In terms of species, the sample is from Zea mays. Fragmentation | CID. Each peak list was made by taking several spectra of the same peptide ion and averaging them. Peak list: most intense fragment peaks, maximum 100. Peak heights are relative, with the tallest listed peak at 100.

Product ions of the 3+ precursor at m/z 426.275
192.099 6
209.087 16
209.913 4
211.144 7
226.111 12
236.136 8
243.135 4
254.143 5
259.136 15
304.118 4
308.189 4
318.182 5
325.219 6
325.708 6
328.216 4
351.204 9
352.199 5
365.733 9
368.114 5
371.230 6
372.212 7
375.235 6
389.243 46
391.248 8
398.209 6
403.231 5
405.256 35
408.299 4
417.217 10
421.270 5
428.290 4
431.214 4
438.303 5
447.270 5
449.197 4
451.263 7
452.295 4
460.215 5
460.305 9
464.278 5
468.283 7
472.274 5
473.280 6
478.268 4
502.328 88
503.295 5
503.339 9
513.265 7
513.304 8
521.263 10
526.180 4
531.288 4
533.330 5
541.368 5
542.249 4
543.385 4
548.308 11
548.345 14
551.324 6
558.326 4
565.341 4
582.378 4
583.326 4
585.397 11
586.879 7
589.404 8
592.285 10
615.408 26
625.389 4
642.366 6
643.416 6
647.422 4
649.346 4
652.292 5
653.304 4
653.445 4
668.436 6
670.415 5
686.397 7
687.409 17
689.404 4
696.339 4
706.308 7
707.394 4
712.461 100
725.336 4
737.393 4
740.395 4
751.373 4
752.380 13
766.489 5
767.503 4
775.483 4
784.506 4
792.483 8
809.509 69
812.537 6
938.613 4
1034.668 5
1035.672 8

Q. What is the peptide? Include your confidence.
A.
1) NKPKPPIIITR - secure

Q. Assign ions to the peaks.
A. 712.461 = y6; 502.328 = y4; 809.509 = y7; 389.243 = y3; 405.256 = y7^2; 615.408 = y5; 259.136 = y2-NH3; 226.111 = b2-NH3; 548.308 = b5-NH3; 460.305 = y8-H2O^2; 503.339 = y4 13C; 792.483 = y7-NH3; 468.283 = b4; 451.263 = b4-NH3; 211.144 = internal-PI; 372.212 = y3-NH3; 371.230 = y3-H2O; 1034.668 = y9; 421.270 = internal-PPII; 533.330 = internal-PKPPI; 308.189 = internal-PPI; 243.135 = b2; 328.216 = internal-IIT; 565.341 = b5; 775.483 = b7

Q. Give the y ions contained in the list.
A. y3, y4, y5, y6, y7 and y9.

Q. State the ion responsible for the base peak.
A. The signal at m/z 712.461 is annotated y6: the last 6 residues (PIIITR), charge 1+.

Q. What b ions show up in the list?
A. b2, b4, b5 and b7.

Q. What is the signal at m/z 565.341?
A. At m/z 565.341 the ion is b5, which denotes the first 5 residues (NKPKP), charge 1+.